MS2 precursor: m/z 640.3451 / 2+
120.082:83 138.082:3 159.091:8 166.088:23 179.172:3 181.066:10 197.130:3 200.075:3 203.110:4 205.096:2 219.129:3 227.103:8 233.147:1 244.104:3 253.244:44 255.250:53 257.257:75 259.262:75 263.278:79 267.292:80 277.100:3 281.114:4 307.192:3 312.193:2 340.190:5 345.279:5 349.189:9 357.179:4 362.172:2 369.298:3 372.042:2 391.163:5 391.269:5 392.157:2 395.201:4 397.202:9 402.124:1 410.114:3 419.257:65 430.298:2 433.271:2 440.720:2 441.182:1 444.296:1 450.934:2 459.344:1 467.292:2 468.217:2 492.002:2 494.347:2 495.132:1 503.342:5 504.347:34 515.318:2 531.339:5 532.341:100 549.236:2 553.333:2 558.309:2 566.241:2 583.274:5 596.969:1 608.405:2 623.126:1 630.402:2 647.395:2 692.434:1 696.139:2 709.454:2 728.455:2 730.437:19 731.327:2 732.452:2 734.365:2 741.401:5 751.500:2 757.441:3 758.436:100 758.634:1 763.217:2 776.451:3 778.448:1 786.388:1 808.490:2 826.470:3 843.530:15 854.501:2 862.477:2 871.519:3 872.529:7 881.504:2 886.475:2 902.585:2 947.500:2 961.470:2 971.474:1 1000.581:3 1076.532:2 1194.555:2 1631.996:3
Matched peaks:
166.088	y1
281.114	y2
419.257	b1
532.341	b2
758.436	b4
871.519	b5
391.163	y3-H2O
731.327	y6-NH3
515.318	b2-NH3
854.501	b5-NH3
504.347	a2
730.437	a4
843.530	a5
357.179	internal LQD
583.274	internal PELQD
120.082	imm F
Interpretation: (+304.21)-NIPELQDF
Est. probability: 98%
PTMs: a TMTpro tag on the N-terminus
Elemental formula: C52[13C]7H91N11[15N]2O18
Theoretical neutral mass: 1278.6781 Da
Precursor mass error: -1.9 ppm
Explained intensity: 43%
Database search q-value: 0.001
Neutral mass: 1278.676 Da

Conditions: Species: Cricetulus griseus. The sample: run type: fraction series; strain: CHO-K1 GS; material: cells; extract: tryptic peptides, high pH reversed-phase fraction; fraction: fraction 2. Enzyme used for proteolysis: trypsin. Run on timsTOF Pro.